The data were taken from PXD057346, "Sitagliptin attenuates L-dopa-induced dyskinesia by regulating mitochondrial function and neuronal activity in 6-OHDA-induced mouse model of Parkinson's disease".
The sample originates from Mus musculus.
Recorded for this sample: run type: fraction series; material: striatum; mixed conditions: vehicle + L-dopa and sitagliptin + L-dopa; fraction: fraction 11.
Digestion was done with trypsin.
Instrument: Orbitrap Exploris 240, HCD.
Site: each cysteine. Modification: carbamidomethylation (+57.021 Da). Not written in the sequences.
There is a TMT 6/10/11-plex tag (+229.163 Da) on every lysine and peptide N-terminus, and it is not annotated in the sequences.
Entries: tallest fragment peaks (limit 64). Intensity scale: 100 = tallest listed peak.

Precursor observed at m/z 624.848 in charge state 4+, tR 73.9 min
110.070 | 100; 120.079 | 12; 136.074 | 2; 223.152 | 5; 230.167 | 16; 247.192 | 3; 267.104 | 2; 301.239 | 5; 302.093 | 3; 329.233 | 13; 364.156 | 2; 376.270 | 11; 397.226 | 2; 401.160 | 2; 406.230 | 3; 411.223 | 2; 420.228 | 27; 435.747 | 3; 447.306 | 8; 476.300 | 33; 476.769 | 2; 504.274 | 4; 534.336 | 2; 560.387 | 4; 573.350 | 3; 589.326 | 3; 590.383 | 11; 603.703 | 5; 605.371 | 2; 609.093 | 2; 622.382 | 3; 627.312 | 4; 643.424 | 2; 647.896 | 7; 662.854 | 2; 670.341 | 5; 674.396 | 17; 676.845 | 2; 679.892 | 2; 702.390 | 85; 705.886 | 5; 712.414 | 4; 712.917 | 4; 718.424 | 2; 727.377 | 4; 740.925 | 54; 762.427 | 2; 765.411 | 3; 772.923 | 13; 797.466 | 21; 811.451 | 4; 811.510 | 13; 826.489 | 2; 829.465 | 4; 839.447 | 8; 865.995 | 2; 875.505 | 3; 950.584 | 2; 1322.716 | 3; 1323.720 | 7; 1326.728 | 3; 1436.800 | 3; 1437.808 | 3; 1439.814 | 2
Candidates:
1. VFPEHIGEDVLRPAM(ox)LAK (very high)
PTMs: oxidation on M15 | Elemental formula: C108[13C]8H188N26[15N]2O30S | Intensity explained: 84% | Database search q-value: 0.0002 | Organism: Mus musculus | Measured neutral mass: 2495.363 Da | Order taken from the database: G7-E8, L11-R12, P13-M15
Assigned peaks:
ion	m/z
imm(H)	110.070
imm(F)	120.079
intact tag	230.167
internal EH	267.104
a1	301.239
internal GED	302.093
b1	329.233
internal PEH	364.156
y1	376.270
internal GEDV	401.160
b5-18^2	411.223
b5^2	420.228
y2	447.306
b2	476.300
b6^2	476.769
y3	560.387
b3	573.350
y9-64^2	590.383
y9^2	622.382
b9^2	627.312
y4-64	643.424
y10-64^2	647.896
a4	674.396
b10^2	676.845
y10^2	679.892
b4	702.390
y12-64^2	740.925
y12^2	772.923
y13-64^2	797.466
a5	811.451
y6-64	811.510
y13^2	829.465
b5	839.447
y6	875.505